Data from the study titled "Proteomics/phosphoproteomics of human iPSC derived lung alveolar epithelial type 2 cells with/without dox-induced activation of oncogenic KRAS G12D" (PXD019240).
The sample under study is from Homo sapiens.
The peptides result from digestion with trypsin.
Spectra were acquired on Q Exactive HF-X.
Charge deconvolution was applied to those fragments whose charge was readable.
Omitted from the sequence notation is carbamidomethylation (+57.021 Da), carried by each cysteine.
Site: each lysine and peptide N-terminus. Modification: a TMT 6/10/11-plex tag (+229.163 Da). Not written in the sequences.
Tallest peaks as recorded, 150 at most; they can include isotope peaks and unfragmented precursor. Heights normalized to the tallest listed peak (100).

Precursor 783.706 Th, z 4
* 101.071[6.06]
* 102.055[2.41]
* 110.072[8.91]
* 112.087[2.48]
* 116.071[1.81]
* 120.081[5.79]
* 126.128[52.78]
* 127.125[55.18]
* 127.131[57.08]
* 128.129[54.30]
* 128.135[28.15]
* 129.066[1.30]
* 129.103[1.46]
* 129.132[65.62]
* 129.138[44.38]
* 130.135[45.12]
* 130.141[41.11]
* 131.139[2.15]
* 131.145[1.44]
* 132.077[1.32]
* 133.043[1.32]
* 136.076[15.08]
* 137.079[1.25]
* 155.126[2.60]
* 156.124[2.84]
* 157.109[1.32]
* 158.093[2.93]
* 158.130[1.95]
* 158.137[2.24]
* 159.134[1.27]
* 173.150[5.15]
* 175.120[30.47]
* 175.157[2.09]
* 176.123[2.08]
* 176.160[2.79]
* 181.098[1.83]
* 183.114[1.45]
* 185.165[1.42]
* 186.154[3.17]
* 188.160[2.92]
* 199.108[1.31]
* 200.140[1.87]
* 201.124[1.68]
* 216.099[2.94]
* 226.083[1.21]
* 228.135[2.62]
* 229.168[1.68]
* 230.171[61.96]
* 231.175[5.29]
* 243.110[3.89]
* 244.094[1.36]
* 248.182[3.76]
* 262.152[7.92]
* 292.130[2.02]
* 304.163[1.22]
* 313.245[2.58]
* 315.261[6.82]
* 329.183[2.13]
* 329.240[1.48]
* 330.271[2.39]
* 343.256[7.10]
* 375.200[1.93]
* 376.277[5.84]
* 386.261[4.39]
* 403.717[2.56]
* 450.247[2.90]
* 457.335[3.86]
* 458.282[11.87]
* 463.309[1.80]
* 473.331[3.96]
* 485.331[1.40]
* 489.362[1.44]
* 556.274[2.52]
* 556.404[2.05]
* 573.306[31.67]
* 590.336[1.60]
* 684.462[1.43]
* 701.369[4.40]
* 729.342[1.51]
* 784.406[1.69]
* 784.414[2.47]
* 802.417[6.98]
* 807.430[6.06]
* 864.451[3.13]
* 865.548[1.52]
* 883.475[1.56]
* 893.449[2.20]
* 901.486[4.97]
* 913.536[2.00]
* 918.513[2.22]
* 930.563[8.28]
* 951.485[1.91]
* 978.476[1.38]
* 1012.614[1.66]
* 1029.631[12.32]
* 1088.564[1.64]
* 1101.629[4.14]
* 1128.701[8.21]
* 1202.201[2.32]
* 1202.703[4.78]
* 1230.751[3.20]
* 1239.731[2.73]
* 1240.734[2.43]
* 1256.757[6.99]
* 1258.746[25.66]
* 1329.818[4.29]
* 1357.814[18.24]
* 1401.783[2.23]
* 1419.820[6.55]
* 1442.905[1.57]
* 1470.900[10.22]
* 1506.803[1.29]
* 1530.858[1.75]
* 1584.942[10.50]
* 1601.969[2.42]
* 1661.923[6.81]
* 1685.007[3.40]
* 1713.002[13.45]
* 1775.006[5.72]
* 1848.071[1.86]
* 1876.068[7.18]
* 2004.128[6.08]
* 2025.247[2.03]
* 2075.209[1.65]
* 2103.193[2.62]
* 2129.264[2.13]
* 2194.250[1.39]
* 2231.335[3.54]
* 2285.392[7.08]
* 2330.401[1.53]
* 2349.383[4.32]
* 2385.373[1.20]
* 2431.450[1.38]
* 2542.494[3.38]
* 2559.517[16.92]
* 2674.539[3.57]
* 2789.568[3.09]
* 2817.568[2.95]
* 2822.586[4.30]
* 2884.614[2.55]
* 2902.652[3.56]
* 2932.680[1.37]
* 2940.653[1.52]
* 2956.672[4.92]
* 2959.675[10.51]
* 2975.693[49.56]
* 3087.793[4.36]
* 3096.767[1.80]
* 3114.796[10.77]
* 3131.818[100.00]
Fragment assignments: imm. Q at 101.071 | imm. E at 102.055 | imm. R-NH3 at 112.087 | tag reporter at 126.128 | tag reporter at 127.125 | tag reporter at 127.131 | tag reporter at 128.129 | tag reporter at 128.135 | tag reporter at 129.132 | tag reporter at 129.138 | tag reporter at 130.135 | tag reporter at 130.141 | tag reporter at 131.139 | tag reporter at 131.145 | imm. Y at 136.076 | imm. Y 13C at 137.079 | y1-H2O at 157.109 | y1-NH3 at 158.093 | y1 at 175.120 | y1 13C at 176.123 | int PT-H2O at 181.098 | int TV-H2O at 183.114 | int PT at 199.108 | int IN-CO at 200.140 | int TV at 201.124 | int DQ-CO at 216.099 | int IN at 228.135 | cleaved tag at 230.171 | cleaved tag 13C at 231.175 | int NQ at 243.110 | int DQ at 244.094 | int QY at 292.130 | y2 at 304.163 | a1 at 315.261 | int QTV at 329.183 | b1 at 343.256 | y3 at 375.200 | int VK at 457.335 | b2 at 458.282 | y5-NH3 at 556.274 | int VKV at 556.404 | b3 at 573.306 | int KVIN at 684.462 | b4 at 701.369 | b5 at 802.417 | b6-H2O at 883.475 | b6 at 901.486 | y6-NH3 at 913.536 | y6 at 930.563 | y7 at 1029.631 | b15²⁺ at 1101.629 | y8 at 1128.701 | a7 at 1230.751 | y9-NH3 at 1239.731 | y9-NH3 13C at 1240.734 | y9 at 1256.757 | b7 at 1258.746 | a8 at 1329.818 | b8 at 1357.814 | y10 at 1419.820 | a9 at 1442.905 | b9 at 1470.900 | y11-NH3 at 1530.858 | b10 at 1584.942 | y12 at 1661.923 | a11 at 1685.007 | b11 at 1713.002 | y13 at 1775.006 | a12 at 1848.071 | b12 at 1876.068 | b13 at 2004.128 | a14 at 2075.209 | b14 at 2103.193 | y15 at 2231.335 | y16 at 2330.401 | y17 at 2431.450 | b16-NH3 at 2542.494 | b16 at 2559.517 | y19 at 2674.539 | y20 at 2789.568 | b20-NH3 at 2940.653 | p at 3131.818
Top candidate: IDDQTVKVINQYQVVKPTAER (99%)
PTMs: only the fixed ones
Elemental formula: C131[13C]12H238N33[15N]3O41
Monoisotopic mass: 3130.7959 Da
Intensity explained: 80%
Cleavages seen: 19 of 20
Protein match: Ubiquitin carboxyl-terminal hydrolase 10 (USP10, Q14694)
Position in protein: 765-785
Species: Homo sapiens
Order not shown by the fragments: P17-T18